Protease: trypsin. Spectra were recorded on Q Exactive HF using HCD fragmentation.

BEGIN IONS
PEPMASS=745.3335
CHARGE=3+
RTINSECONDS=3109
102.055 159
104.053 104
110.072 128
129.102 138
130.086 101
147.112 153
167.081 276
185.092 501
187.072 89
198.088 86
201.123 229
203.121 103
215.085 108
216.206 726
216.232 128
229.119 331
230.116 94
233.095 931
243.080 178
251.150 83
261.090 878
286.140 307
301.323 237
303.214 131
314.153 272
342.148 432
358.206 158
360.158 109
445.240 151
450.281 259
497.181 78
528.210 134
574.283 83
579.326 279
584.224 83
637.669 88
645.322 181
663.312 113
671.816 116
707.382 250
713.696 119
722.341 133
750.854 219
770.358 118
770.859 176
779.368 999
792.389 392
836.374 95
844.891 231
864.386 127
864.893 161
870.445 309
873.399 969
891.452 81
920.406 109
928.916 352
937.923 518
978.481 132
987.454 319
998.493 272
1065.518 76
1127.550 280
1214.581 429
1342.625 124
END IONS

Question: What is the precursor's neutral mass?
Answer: M = (m/z − 1.00728) × 3 = 2232.979 Da.

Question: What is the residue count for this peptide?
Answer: Peptide length = 19 residues.

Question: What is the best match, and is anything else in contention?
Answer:
1. EMVEGMGGTQSEQYQEFRK, 99%

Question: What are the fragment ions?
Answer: y1 +K (147.112) | y2 +R (303.214) | y3 +F (450.281) | y4 +E (579.326) | y5 +Q (707.382) | y6 +Y (870.445) | y7 +Q (998.493) | y8 +E (1127.550) | y9 +S (1214.581) | y10 +Q (1342.625) | y10++ (671.816) | y11++ +T (722.341) | y12++ +G (750.854) | y13++ +G (779.368) | y14++ +M (844.891) | y15++ +G (873.399) | y16++ +E (937.923) | y17++ +V (987.454) | b2 +EM (261.090) | b3 +V (360.158) | y1-H2O (129.102) | y1-NH3 (130.086) | y10-NH3++ (663.312) | y13-H2O++ (770.358) | y13-NH3++ (770.859) | y14-NH3++ (836.374) | y15-H2O++ (864.386) | y15-NH3++ (864.893) | y16-H2O++ (928.916) | b2-H2O (243.080) | b3-H2O (342.148) | b5-H2O (528.210) | a1 (102.055) | a2 (233.095) | int(EG) (187.072) | int(VE-CO) (201.123) | int(VE) (229.119) | int(TQ) (230.116) | int(VEG) (286.140) | imm(M) (104.053)

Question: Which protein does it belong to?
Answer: Phosphatidylinositol 3-kinase catalytic subunit type 3 (Pik3c3, Q6PF93), residues 782 to 800.

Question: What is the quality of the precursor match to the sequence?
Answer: +0.3 ppm, based on a calculated m/z of 745.3333.

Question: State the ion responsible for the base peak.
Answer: For m/z 779.368, the assignment is y13++: the last 13 residues (GGTQSEQYQEFRK), charge 2+.

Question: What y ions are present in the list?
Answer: y1, y2, y3, y4, y5, y6, y7, y8, y9, y10, y11, y12, y13, y14, y15, y16 and y17.